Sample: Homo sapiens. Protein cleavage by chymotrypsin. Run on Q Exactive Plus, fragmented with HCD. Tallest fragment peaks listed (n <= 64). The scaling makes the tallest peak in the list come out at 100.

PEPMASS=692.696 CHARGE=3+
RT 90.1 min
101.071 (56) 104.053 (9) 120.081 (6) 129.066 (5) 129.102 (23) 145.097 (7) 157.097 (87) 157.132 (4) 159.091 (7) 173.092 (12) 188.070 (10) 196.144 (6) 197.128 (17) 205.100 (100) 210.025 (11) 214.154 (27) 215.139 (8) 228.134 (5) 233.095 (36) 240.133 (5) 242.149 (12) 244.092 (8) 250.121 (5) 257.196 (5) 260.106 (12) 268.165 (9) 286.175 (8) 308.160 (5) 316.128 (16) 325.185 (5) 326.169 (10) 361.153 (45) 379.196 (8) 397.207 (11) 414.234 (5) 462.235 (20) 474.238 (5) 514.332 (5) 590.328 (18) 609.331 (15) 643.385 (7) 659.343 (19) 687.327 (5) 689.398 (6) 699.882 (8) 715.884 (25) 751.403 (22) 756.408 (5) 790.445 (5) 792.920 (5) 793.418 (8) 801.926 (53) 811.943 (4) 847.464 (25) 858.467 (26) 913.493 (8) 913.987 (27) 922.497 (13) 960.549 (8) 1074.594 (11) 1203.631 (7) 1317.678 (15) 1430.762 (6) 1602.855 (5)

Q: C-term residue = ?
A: W = tryptophan.

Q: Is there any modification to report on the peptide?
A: None to report.

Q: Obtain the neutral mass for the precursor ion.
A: It comes to 2075.066 Da, via (m/z − 1.00728) × 3.

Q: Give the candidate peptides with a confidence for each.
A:
#1 TMQITALNENLGTVKKEW, 99%

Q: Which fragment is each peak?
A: {"Q immonium": 101.071, "M immonium": 104.053, "int TA-CO": 145.097, "W immonium": 159.091, "int TA": 173.092, "int IT-H2O": 197.128, "y1": 205.100, "int QI-CO": 214.154, "int IT": 215.139, "int LN": 228.134, "b2": 233.095, "int QI": 242.149, "int NE": 244.092, "int KK": 257.196, "int MQ": 260.106, "int ITA-H2O": 268.165, "int ITA": 286.175, "y2-H2O": 316.128, "b3": 361.153, "int QITA": 414.234, "y3": 462.235, "b4": 474.238, "y4": 590.328, "y11 2+": 659.343, "y5": 689.398, "y12 2+": 715.884, "y13 2+": 751.403, "y6": 790.445, "y14-H2O 2+": 792.920, "y14-NH3 2+": 793.418, "y14 2+": 801.926, "y7": 847.464, "y15 2+": 858.467, "y16-H2O 2+": 913.493, "y16-NH3 2+": 913.987, "y16 2+": 922.497, "y8": 960.549, "y9": 1074.594, "y10": 1203.631, "y11": 1317.678, "y12": 1430.762, "y14": 1602.855}

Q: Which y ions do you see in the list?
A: y1, y3, y4, y5, y6, y7, y8, y9, y10, y11, y12, y13, y14, y15 and y16.

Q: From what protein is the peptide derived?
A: Early endosome antigen 1 (EEA1, Q15075), residues 1240 to 1257.

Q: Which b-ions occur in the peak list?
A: b2, b3 and b4.

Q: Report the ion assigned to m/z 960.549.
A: The annotation at m/z 960.549 is y8, which stands for the last 8 residues (LGTVKKEW), charge 1+.